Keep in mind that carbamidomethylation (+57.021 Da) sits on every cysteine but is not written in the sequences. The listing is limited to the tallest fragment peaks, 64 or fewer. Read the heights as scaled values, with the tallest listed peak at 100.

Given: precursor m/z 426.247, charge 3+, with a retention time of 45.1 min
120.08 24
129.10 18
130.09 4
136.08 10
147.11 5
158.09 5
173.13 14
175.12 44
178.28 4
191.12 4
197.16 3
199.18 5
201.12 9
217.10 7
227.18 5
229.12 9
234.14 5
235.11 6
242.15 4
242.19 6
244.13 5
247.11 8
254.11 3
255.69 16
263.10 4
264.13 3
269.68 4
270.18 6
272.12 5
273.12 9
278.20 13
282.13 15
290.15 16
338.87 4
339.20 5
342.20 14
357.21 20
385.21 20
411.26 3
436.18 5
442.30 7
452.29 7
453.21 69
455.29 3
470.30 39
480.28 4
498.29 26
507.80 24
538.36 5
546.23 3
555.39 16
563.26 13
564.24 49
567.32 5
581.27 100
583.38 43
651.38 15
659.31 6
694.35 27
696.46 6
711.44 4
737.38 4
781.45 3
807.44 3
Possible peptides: {"IKDILIQYDR": "very strong, 99%"}
Monoisotopic mass: 1275.7187 Da
Share of listed intensity explained: 67%
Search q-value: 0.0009
Precursor neutral mass: 1275.719 Da
Peptide ends: one end was not made by the enzyme
Peak annotations:
120.08 24 ?
129.10 18 ?
130.09 4 ?
136.08 10 imm. Y
147.11 5 ?
158.09 5 y1-NH3
173.13 14 ?
175.12 44 y1
178.28 4 ?
191.12 4 ?
197.16 3 ?
199.18 5 int IL-CO
201.12 9 int DI-CO
217.10 7 ?
227.18 5 int IL
229.12 9 int DI
234.14 5 ?
235.11 6 ?
242.15 4 int IQ
242.19 6 b2
244.13 5 int KD
247.11 8 ?
254.11 3 ?
255.69 16 ?
263.10 4 ?
264.13 3 ?
269.68 4 ?
270.18 6 ?
272.12 5 ?
273.12 9 y2-NH3
278.20 13 ?
282.13 15 y4-H2O++
290.15 16 y2
338.87 4 ?
339.20 5 b3-H2O
342.20 14 int DIL
357.21 20 b3
385.21 20 ?
411.26 3 ?
436.18 5 y3-NH3
442.30 7 a4
452.29 7 b4-H2O
453.21 69 y3
455.29 3 int DILI
470.30 39 b4
480.28 4 ?
498.29 26 ?
507.80 24 ?
538.36 5 ?
546.23 3 ?
555.39 16 a5
563.26 13 y4-H2O
564.24 49 y4-NH3
567.32 5 ?
581.27 100 y4
583.38 43 b5
651.38 15 ?
659.31 6 ?
694.35 27 y5
696.46 6 b6
711.44 4 ?
737.38 4 ?
781.45 3 ?
807.44 3 y6

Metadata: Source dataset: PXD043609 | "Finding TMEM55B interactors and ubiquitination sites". Organism(s): Homo sapiens. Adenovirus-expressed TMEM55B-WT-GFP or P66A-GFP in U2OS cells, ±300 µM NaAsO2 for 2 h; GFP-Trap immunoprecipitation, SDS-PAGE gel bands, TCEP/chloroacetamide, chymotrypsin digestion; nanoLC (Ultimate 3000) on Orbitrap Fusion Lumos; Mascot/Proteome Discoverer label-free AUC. Conditions of this sample: strain: U2OS; material: cells; genotype: overexpression of TMEM55B-GFP; extract: GFP immunoprecipitation, gel bands. MS instrument: Orbitrap Fusion Lumos | fragmentation: HCD.